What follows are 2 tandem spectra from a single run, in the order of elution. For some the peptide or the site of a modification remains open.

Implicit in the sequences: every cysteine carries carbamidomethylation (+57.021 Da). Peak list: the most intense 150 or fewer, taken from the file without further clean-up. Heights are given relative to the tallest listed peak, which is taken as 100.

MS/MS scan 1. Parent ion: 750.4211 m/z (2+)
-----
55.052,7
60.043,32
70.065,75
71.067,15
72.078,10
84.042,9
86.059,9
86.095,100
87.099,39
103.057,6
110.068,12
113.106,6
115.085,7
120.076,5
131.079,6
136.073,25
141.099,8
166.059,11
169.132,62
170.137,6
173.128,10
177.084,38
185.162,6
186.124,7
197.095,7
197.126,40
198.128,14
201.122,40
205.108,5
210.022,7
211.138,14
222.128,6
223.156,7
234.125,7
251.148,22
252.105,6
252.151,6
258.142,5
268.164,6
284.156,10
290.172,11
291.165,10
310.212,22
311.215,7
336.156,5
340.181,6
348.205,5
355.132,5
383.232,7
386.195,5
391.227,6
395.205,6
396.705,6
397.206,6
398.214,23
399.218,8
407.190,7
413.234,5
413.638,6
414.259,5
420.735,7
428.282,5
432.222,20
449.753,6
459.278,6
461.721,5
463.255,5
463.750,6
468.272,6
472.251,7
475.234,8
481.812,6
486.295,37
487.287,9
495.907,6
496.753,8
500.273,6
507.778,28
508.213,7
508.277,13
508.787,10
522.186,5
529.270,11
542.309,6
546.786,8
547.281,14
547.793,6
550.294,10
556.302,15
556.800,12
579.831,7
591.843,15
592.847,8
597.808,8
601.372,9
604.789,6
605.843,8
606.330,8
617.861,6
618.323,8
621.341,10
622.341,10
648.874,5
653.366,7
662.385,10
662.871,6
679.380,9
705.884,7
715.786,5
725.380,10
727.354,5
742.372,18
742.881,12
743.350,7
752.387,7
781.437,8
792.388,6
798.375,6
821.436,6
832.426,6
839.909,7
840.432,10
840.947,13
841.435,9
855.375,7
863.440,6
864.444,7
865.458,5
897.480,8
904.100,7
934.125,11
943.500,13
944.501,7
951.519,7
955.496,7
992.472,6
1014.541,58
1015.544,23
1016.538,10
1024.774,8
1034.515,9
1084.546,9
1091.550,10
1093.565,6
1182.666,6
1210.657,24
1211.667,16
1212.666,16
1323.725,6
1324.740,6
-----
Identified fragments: no assignments
Match: not identified

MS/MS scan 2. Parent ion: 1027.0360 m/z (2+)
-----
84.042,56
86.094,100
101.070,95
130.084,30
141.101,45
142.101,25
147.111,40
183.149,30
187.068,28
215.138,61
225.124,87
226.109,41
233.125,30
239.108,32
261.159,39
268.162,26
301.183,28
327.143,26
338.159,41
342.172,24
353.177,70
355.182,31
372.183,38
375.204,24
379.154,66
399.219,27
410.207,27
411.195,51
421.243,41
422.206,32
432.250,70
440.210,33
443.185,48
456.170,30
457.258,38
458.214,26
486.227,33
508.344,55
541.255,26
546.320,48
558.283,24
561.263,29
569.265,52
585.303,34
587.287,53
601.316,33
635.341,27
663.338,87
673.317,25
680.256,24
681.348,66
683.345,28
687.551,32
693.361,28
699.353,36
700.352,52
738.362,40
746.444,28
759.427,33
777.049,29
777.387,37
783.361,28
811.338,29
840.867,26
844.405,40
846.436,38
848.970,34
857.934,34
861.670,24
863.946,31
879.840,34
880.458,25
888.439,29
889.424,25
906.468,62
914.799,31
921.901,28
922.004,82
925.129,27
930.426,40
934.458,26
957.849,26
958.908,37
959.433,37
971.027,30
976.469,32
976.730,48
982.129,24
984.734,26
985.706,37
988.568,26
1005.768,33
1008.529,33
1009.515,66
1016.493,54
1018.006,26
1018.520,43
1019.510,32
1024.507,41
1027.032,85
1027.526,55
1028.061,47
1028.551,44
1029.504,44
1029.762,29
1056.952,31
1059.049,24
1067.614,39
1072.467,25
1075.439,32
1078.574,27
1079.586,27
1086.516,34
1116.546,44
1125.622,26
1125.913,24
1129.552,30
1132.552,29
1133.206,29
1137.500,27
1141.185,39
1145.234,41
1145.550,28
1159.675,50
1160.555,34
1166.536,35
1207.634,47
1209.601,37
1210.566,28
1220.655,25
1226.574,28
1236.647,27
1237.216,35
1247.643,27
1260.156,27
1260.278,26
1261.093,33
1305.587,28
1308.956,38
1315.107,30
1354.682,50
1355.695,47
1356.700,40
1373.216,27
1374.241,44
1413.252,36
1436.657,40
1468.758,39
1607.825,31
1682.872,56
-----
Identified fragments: 86.094 [immonium L/I], 101.070 [immonium Q], 225.124 [b2-18], 1027.032 [prec^2], 353.177 [b3-18], 432.250 [y4], 681.348 [b7-18], 215.138 [a2], 1682.872 [y16], 1027.526 [prec^2+i], 569.265 [b6-17], 411.195 [b4-17], 1354.682 [y12], 1355.695 [y12+i], 1207.634 [y11], 1029.504 [b10-17], 1018.520 [prec-17^2], 147.111 [y1], 1356.700 [y12+2i], 846.436 [b8], 699.353 [b7], 1607.825 [y15-18], 130.084 [y1-17], 1078.574 [y10], 410.207 [b4-18], 1079.586 [y10+i], 1018.006 [prec-18^2]
Match: ELQGGTLFEADFSLLDGIK
P(correct): 90%
Runners-up: none close

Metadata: The sample was obtained from Sus scrofa domesticus. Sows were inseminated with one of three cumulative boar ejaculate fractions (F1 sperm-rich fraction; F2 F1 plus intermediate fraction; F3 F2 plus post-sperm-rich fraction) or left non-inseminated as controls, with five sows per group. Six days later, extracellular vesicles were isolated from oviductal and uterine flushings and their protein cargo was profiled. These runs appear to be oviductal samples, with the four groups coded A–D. Recorded for this sample: strain: Large White x Landrace crossbred sows; time: day 6 after onset of estrus or insemination; method: Agilent 6550 Q-TOF, reversed-phase C18, positive ESI, auto MS/MS. The sample was digested using trypsin. Fragmented using CID.